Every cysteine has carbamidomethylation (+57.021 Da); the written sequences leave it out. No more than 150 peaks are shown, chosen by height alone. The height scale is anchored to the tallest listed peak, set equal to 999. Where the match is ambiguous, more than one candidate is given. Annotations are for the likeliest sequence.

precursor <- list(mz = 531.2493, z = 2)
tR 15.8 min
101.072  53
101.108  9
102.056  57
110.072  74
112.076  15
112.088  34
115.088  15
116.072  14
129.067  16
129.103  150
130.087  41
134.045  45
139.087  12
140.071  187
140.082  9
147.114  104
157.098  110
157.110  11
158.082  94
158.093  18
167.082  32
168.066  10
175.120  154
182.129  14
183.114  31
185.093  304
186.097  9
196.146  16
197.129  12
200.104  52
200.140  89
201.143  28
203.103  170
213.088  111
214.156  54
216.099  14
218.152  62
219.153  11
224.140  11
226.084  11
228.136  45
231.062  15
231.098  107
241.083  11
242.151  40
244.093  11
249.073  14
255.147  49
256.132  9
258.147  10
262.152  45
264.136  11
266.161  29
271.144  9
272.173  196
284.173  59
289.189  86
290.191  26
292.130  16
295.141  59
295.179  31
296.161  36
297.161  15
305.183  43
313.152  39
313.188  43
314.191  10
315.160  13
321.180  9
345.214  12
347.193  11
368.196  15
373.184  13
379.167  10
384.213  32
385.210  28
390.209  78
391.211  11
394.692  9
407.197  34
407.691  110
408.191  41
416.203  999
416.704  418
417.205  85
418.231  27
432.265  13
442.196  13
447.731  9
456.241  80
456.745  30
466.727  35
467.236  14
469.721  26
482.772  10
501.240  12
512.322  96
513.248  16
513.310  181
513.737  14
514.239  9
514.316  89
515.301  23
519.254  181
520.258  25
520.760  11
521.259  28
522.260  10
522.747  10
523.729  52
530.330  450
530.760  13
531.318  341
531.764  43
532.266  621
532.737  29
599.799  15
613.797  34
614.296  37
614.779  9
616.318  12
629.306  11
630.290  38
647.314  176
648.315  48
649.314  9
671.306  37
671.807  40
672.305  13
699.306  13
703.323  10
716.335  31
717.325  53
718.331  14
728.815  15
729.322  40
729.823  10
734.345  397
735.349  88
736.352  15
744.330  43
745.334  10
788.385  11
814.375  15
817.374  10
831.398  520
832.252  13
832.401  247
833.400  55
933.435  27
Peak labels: 175.120 [y(1) +R], 262.152 [y(2) +S], 390.209 [y(3) +Q], 519.254 [y(4) +E], 647.314 [y(5) +Q], 734.345 [y(6) +S], 831.398 [y(7) +P], 416.203 [y(7)(2+)], 466.727 [y(8)(2+) +T], 231.098 [b(2) +ET], 157.110 [y(1)-H2O], 158.093 [y(1)-NH3], 373.184 [y(3)-NH3], 501.240 [y(4)-H2O], 629.306 [y(5)-H2O], 630.290 [y(5)-NH3], 716.335 [y(6)-H2O], 717.325 [y(6)-NH3], 814.375 [y(7)-NH3], 407.197 [y(7)-H2O(2+)], 407.691 [y(7)-NH3(2+)], 213.088 [b(2)-H2O], 102.056 [a(1)], 203.103 [a(2)], 157.098 [int. PS-CO], 167.082 [int. PS-H2O], 185.093 [int. PS], 216.099 [int. SQ], 295.141 [int. PSQ-H2O], 313.152 [int. PSQ], 442.196 [int. PSQE], 101.072 [imm(Q)], 112.088 [imm(R-NH3)], 186.097 [int. PS+i], 391.211 [y(3)+i], 408.191 [y(7)-NH3(2+)+i], 416.704 [y(7)(2+)+i], 417.205 [y(7)(2+)+2i], 520.258 [y(4)+i], 648.315 [y(5)+i], 649.314 [y(5)+2i], 718.331 [y(6)-NH3+i], 735.349 [y(6)+i], 736.352 [y(6)+2i], 832.401 [y(7)+i], 833.400 [y(7)+2i]
Top candidate: ETPSQEQSR (near certain, 99%)
Matched intensity: 52% | Source protein: Protein FAM110C (FAM110C, Q1W6H9) | Protein positions: 305-313 | Protein's organism: Homo sapiens | Neutral mass: 1060.484 Da

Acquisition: Biological source: Homo sapiens. Recorded for this sample: material: cell line; clinical group: cervical cancer; strain: ME180. Cleavage enzyme: trypsin. The data were collected using HCD fragmentation.